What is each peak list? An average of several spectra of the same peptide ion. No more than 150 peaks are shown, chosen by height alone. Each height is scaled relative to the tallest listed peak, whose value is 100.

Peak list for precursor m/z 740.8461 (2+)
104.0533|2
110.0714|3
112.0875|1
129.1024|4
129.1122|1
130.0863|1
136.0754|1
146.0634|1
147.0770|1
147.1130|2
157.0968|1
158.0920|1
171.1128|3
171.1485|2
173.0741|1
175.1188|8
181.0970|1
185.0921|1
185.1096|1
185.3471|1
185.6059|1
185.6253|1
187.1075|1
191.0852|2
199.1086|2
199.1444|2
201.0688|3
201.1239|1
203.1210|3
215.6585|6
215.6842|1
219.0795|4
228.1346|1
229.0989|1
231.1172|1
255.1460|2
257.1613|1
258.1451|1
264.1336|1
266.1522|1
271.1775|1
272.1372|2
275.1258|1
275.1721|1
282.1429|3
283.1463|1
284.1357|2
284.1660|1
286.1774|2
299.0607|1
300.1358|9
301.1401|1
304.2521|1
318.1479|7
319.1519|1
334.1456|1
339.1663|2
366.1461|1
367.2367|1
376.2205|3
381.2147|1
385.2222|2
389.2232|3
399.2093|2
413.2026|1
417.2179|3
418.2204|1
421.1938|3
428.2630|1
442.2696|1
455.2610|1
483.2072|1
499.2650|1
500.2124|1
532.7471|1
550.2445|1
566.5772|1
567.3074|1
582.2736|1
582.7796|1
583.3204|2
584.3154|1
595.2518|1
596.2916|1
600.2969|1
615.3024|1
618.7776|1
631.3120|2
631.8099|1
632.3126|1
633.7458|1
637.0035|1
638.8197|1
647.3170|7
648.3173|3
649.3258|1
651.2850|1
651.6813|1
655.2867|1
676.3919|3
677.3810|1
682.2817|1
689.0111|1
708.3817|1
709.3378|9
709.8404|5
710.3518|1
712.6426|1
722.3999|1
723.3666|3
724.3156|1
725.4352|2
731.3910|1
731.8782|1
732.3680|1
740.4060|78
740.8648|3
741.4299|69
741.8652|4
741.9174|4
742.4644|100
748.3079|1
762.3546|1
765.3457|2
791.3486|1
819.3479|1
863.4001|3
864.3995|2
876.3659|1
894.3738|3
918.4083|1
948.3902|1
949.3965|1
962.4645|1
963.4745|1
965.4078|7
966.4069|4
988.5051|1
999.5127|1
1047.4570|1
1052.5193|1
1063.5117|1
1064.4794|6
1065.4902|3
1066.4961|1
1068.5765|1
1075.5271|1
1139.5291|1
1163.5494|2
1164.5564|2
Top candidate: MSVVVAENTEHHQ
Assignment confidence: 99%
Other contenders: -
Chemical formula: C61H97N19O22S; Monoisotopic mass: 1479.6776 Da
Annotated peaks: 104.0533 -> imm. M | 110.0714 -> imm. H | 147.0770 -> y1 | 191.0852 -> a2 | 201.0688 -> b2-H2O | 219.0795 -> b2 | 284.1357 -> y2 | 286.1774 -> int. SVV | 300.1358 -> b3-H2O | 301.1401 -> b3-H2O iso1 | 318.1479 -> b3 | 319.1519 -> b3 iso1 | 389.2232 -> a4 | 399.2093 -> b4-H2O | 417.2179 -> b4 | 418.2204 -> b4 iso1 | 421.1938 -> y3 | 483.2072 -> y8^2 | 532.7471 -> y9^2 | 550.2445 -> y4 | 582.2736 -> y10^2 | 582.7796 -> y10^2 iso1 | 651.2850 -> y5 | 748.3079 -> y6-NH3 | 876.3659 -> y7-H2O | 894.3738 -> y7 | 948.3902 -> y8-NH3 | 949.3965 -> y8-NH3 iso1 | 965.4078 -> y8 | 966.4069 -> y8 iso1 | 1047.4570 -> y9-NH3 | 1064.4794 -> y9 | 1065.4902 -> y9 iso1 | 1066.4961 -> y9 iso2 | 1163.5494 -> y10 | 1164.5564 -> y10 iso1

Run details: The sample comes from Escherichia coli. Fragmentation was done with HCD.